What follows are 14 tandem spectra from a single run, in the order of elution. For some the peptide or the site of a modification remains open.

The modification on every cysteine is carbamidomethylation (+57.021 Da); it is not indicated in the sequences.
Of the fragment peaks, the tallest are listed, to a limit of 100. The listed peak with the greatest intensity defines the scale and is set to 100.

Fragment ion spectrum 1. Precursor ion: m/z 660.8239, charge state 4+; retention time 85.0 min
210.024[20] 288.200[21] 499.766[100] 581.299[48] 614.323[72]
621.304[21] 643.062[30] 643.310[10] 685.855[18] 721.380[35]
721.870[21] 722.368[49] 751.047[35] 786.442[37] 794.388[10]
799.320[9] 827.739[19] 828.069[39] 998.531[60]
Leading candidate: ASTESHADVGDKANDALRVNGNELR at M+1 (90%)
Peak identities: 288.200 [y2]; 685.855 [y12++]; 721.380 [y13++]; 581.299 [y16+++]; 614.323 [y17+++]; 751.047 [y21+++]; 827.739 [y23+++]; 799.320 [b8]; 828.069 [y23+++ 13C]

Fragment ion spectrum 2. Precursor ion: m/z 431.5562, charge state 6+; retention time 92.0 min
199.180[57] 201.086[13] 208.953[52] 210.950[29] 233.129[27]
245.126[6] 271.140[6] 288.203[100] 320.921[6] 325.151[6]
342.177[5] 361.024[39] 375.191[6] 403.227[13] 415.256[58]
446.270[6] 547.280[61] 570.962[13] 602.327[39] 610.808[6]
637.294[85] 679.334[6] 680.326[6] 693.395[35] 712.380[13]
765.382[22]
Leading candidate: AQAAAFAEIAPGKHWNHAHEATVR at M+1 (85%)
Peak identities: 446.270 [y4]; 712.380 [y6]; 610.808 [y10++]; 679.334 [y11++]; 547.280 [y14+++]; 570.962 [y15+++]; 271.140 [b3]; 342.177 [b4]; 325.151 [b4-NH3]

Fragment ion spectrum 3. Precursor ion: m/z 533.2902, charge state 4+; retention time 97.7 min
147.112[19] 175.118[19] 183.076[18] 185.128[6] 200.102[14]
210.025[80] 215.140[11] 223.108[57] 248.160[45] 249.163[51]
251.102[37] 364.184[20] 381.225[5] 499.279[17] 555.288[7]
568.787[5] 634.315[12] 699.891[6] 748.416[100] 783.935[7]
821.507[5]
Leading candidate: AQSYLAPPKKFETLSSPHK at M+1 (90%)
Peak identities: 147.112 [y1]; 381.225 [y3]; 555.288 [y5]; 699.891 [y12++]; 748.416 [y13++]; 499.279 [y13+++]; 783.935 [y14++]; 200.102 [b2]; 634.315 [b6]; 183.076 [b2-NH3]; 364.184 [internal SYL]

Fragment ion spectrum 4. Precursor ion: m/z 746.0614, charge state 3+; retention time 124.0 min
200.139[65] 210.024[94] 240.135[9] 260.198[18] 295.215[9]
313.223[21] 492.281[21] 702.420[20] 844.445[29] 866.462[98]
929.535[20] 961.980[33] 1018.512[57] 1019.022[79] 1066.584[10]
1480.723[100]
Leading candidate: AKLANEKPMGETVSYNELLK at M+1 (90%)
Peak identities: 260.198 [y2]; 866.462 [y7]; 1066.584 [y9]; 1480.723 [y13]; 961.980 [y17++]; 1018.512 [y18++]; 200.139 [b2]; 313.223 [b3]; 295.215 [b3-H2O]; 1019.022 [y18++ 13C]

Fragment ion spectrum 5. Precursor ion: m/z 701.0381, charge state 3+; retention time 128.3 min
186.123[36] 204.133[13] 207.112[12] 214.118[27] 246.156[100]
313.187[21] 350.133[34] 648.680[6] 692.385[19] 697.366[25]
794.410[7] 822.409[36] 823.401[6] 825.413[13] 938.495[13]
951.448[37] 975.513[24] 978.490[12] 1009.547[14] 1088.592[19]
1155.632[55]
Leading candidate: GVLDKSSYQLALQHDVAAGK at M+1 (90%)
Peak identities: 204.133 [y2]; 697.366 [y7]; 825.413 [y8]; 938.495 [y9]; 1009.547 [y10]; 794.410 [y15++]; 648.680 [y18+++]; 978.490 [b9]; 186.123 [y2-H2O]

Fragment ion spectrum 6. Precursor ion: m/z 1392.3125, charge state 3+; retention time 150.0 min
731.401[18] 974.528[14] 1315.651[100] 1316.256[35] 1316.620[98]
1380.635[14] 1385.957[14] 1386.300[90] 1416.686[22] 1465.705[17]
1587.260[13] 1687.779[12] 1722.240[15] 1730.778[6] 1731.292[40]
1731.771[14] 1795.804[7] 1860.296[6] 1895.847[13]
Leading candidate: LDGVAEESSN[+0.9840]GWNNAGTGHSALAELNYTPEDKDGNVNISK (25%) / LDGVAEESSNGWNN[+0.9840]AGTGHSALAELNYTPEDKDGNVNISK (10%) / LDGVAEESSNGWN[+0.9840]NAGTGHSALAELNYTPEDKDGNVNISK (10%) / LDGVAEESSNGWNNAGTGHSALAELN[+0.9840]YTPEDKDGNVNISK (10%)
Too few site-determining ions to place the modification firmly.
Peak identities (top candidate): 731.401 [y7]; 974.528 [y9]; 1315.651 [y12]; 1416.686 [y13]; 1687.779 [y32++]; 1731.292 [y33++]; 1795.804 [y34++]; 1895.847 [y36++]; 1386.300 [prec-H2O+++]

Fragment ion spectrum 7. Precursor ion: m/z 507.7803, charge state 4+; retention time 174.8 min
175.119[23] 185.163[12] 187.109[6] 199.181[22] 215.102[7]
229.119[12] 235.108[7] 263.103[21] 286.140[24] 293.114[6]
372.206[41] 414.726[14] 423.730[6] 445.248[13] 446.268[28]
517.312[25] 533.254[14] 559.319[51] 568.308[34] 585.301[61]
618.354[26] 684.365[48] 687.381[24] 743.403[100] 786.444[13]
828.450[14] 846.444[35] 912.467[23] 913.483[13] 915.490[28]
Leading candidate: ALREDVLDVAVPMTATVAR at M+1 (90%)
Peak identities: 175.119 [y1]; 446.268 [y4]; 517.312 [y5]; 618.354 [y6]; 846.444 [y8]; 423.730 [y8++]; 585.301 [b5]; 684.365 [b6]; 912.467 [b8]; 828.450 [y8-H2O]; 414.726 [y8-H2O++]; 913.483 [y17-NH3++]; 187.109 [internal DV-CO]; 215.102 [internal DV]; 229.119 [internal LD]; 286.140 [internal DVA]

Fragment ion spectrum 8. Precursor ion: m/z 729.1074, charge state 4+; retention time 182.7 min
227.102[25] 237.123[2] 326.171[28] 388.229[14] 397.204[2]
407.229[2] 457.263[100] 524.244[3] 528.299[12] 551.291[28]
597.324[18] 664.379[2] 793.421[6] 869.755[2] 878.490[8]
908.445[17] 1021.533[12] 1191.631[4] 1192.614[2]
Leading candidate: GFVQDDAHIFCTEDQVKKEAADFIK at M+2 (40%)
Peak identities: 664.379 [y6]; 793.421 [y7]; 397.204 [y7++]; 1021.533 [y17++]

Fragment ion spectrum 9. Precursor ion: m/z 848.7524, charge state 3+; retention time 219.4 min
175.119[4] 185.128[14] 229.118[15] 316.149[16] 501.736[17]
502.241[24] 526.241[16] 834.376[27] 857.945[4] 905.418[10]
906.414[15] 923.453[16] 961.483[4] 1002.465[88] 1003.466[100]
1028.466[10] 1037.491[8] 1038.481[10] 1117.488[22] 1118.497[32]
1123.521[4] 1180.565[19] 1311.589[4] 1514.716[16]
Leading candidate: AIN[+0.9840]DGQVMFIDQHLSETVEQLR (30%) / AINDGQ[+0.9840]VMFIDQHLSETVEQLR (25%)
Too few site-determining ions to place the modification firmly.
Peak identities (top candidate): 175.119 [y1]; 961.483 [y8]; 857.945 [y14++]; 923.453 [y15++]; 1180.565 [y20++]; 185.128 [b2]

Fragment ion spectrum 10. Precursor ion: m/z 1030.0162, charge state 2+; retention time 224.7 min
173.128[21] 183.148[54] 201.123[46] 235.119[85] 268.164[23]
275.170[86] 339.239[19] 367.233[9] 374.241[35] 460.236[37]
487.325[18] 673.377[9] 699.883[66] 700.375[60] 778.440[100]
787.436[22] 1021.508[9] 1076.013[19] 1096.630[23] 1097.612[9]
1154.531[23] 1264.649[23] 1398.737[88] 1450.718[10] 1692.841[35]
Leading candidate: PIGVGANGESYNINADLVAGK (90%)
Peak identities: 275.170 [y3]; 374.241 [y4]; 487.325 [y5]; 673.377 [y7]; 787.436 [y8]; 1264.649 [y12]; 1450.718 [y14]; 1692.841 [y17]; 268.164 [b3]; 367.233 [b4]; 183.148 [a2]; 339.239 [a4]; 1021.508 [prec-NH3++]

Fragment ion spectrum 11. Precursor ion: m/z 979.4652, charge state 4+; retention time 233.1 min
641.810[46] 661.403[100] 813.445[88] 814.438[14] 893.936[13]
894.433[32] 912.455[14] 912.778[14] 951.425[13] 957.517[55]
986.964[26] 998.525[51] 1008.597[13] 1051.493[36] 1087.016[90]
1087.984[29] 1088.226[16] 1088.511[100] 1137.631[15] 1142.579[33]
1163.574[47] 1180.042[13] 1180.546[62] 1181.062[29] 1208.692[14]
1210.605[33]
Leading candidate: AEQIEGHWLVLN[+0.9840]YWAEWCGPCRTEIPELNAAAK at M+2 (75%) / AEQIEGHWLVLNYWAEWCGPCRTEIPELNAAAK at M+3 (15%)
Either deamidation, or the instrument picked a heavier isotope.
Peak identities (top candidate): 813.445 [y8]; 893.936 [y16++]; 986.964 [y17++]; 1051.493 [y18++]; 1087.016 [y19++]; 1180.042 [y20++]; 951.425 [b8]; 1163.574 [b10]; 894.433 [y16++ 13C]; 1180.546 [y20++ 13C]

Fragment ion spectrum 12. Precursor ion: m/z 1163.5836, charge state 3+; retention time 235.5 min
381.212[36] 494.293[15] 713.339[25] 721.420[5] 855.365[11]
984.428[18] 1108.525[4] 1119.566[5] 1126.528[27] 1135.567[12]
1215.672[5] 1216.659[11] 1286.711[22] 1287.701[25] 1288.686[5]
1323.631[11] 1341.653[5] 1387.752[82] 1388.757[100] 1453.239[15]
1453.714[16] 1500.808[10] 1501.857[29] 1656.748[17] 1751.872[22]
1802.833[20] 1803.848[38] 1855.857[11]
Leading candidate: DSVHGPFDGTITVDEANNTITANGNLIQVIYAK at M+1 (50%) / DSVHGPFDGTITVDEANNTITAN[+0.9840]GNLIQVIYAK (5%)
Either deamidation, or the instrument picked a heavier isotope.
Peak identities (top candidate): 381.212 [y3]; 494.293 [y4]; 721.420 [y6]; 1288.686 [y24++]; 855.365 [b8]; 1126.528 [b11]; 1215.672 [y11-NH3]; 1286.711 [y12-NH3]; 1387.752 [y13-NH3]; 1108.525 [b11-H2O]; 1388.757 [y13-NH3 13C]

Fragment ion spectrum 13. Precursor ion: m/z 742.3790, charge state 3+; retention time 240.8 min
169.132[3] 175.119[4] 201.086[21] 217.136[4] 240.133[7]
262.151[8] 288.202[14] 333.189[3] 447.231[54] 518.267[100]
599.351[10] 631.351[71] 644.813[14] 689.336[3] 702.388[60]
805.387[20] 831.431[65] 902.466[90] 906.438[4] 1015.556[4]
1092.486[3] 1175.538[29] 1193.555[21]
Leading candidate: STGSAFDPITDLFRTPTEIR at M+1 (50%) / AEFIGTDLSATM[+15.9949]LEVGQASIR (10%)
Another sequence also explains some of the peaks.
Peak identities (top candidate): 175.119 [y1]; 288.202 [y2]; 1092.486 [b11]; 805.387 [b15++]; 902.466 [y15-NH3++]

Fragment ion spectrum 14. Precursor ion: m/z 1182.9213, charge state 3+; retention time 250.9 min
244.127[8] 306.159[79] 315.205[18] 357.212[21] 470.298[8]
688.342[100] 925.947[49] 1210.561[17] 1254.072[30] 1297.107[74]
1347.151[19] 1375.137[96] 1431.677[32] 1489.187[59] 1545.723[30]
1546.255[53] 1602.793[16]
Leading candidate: VSGVLLDLGVSSPQLDDPERGFSFLNDGPLDMR at M+1 (85%)
Peak identities: 306.159 [y2]; 688.342 [y6]; 925.947 [y16++]; 1297.107 [y23++]; 1375.137 [y25++]; 1431.677 [y26++]; 1489.187 [y27++]; 1545.723 [y28++]; 244.127 [b3]; 357.212 [internal SGVL]

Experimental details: Taxonomy: Pseudomonas putida KT2440. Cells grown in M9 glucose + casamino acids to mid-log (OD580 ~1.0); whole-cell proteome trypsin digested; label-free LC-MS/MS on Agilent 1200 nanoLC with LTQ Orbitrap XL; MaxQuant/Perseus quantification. The sample: strain: PaW85 (KT2440 isogenic); material: whole cells; genotype: wild type; medium: M9 glucose + casamino acids; time: mid-log phase. The digest was prepared with trypsin. Instrument for these spectra: LTQ Orbitrap XL.